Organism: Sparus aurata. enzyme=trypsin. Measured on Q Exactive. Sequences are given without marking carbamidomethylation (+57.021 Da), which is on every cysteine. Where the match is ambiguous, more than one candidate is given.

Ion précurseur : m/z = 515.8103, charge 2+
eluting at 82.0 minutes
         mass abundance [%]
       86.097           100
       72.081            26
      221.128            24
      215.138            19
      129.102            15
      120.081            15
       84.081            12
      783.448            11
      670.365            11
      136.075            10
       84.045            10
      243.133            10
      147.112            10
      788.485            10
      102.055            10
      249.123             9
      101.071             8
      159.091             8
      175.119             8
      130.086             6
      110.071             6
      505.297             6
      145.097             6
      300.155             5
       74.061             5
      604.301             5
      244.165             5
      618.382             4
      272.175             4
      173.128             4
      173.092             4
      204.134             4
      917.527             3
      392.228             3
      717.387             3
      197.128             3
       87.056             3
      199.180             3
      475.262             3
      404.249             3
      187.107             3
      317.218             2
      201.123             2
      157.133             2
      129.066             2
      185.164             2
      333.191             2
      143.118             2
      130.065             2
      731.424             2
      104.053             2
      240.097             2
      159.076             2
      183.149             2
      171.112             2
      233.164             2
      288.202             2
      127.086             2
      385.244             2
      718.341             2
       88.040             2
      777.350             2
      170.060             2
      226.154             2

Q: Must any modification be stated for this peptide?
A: No modifications to list.

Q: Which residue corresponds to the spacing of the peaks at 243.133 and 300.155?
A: That is a gap of 57.022, so it matches glycine (G) (residue mass 57.021).

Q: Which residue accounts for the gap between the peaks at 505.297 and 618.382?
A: Taking the difference yields 113.085, in agreement with leucine or isoleucine (L/I), residue mass 113.084.

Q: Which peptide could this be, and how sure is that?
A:
1. IEGLITSLGK	high, 99%

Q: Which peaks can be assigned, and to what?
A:
- y1, 147.112
- y2, 204.134
- y3, 317.218
- y4, 404.249
- y5, 505.297
- y6, 618.382
- y8, 788.485
- y9, 917.527
- b2, 243.133
- b3, 300.155
- y1-18, 129.102
- y1-17, 130.086
- y2-17, 187.107
- a2, 215.138
- int. GLIT, 385.244
- imm. T, 74.061
- imm. E-18, 84.045
- imm. K-17, 84.081
- imm. L/I, 86.097
- imm. E, 102.055

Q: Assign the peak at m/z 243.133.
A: Peak at m/z 243.133, assigned b2: the first 2 residues (IE), charge 1+.